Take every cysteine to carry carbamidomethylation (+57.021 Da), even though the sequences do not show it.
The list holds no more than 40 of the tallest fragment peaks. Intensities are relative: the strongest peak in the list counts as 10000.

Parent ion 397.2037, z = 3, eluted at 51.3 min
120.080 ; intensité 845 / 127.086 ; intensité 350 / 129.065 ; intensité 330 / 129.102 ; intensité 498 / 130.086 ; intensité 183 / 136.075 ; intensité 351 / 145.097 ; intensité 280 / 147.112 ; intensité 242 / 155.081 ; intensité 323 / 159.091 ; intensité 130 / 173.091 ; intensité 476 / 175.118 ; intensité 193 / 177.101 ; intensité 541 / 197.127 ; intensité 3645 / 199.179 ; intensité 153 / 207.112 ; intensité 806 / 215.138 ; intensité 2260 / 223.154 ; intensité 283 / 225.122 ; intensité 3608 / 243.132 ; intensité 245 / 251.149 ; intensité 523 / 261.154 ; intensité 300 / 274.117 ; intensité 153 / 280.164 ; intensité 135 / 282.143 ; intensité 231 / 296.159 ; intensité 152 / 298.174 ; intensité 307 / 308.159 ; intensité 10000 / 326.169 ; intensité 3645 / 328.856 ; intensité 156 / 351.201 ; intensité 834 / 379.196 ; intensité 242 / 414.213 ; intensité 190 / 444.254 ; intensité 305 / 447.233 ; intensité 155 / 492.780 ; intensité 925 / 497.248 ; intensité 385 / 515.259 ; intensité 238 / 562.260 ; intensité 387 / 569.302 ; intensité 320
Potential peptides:
  HLYTIDWNK (prob. 0.90)
Modifications: none
Elemental formula: C56H80N14O15
Source protein: Nebulin (Neb, A0A571BF58)
Residues: 2230-2238
Species: Mus musculus
Annotation:
147.112	y1
261.154	y2
447.233	y3
562.260	y4
251.149	b2
414.213	b3
515.259	b4
129.102	y1-H2O
130.086	y1-NH3
497.248	b4-H2O
223.154	a2
136.075	imm. Y
159.091	imm. W

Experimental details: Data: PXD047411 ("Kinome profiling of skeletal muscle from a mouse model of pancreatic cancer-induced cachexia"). The sample material stems from Mus musculus. The study examines how pancreatic cancer-induced cachexia changes the active kinome of skeletal muscle. Mice received orthotopic pancreatic cancer cells or a sham surgery. Quadriceps muscle was collected when tumour-bearing mice showed cachexia and was profiled by kinase inhibitor bead enrichment and LC-MS/MS. Conditions of this sample: strain: C57BL/6J; material: quadriceps muscle; extract: multiplexed kinase inhibitor bead enrichment. The protease used was trypsin. Acquisition: HCD on Q Exactive HF.